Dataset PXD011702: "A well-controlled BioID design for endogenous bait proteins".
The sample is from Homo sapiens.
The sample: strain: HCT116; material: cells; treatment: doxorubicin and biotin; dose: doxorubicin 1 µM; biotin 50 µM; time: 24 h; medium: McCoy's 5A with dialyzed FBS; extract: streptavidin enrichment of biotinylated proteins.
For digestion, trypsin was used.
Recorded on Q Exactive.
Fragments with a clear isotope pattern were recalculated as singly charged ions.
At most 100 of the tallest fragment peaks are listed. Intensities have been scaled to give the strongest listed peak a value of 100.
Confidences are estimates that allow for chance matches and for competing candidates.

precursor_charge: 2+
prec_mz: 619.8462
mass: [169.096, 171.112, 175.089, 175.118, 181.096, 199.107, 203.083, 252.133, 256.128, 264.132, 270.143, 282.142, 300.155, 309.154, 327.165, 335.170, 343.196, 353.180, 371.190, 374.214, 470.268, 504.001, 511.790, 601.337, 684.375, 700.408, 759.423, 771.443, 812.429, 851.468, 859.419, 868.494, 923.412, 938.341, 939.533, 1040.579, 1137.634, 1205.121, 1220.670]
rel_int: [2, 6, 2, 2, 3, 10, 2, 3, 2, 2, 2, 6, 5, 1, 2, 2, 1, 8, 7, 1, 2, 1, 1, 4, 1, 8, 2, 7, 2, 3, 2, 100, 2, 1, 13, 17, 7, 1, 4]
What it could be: {"TPTAPAVNLAGAR": "firm"}
Formula: C53H91N17O17
Calculated monoisotopic mass: 1237.6779 Da
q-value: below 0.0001
Source protein: Serine/arginine repetitive matrix protein 2 (SRRM2, Q9UQ35)
Position in protein: 2289-2301
Taxon: Homo sapiens
Observed mass: 1237.678 Da
Order taken from the database: N8-L9, A10-A12
Interpreted peaks: 868.49: y9; 1040.58: y11; 939.53: y10; 199.11: b2; 353.18: b4-H2O; 700.41: y7; 371.19: b4; 1137.63: y12; 771.44: y8; 171.11: a2; 282.14: b3-H2O; 300.16: b3; 601.34: y6; 252.13: int(PTA-H2O); 181.10: b2-H2O; 851.47: y9-NH3; 175.12: y1; 470.27: y10 2+; 270.14: int(PTA); 169.10: int(AP); 511.79: y11-H2O 2+; 374.21: y4; 343.20: a4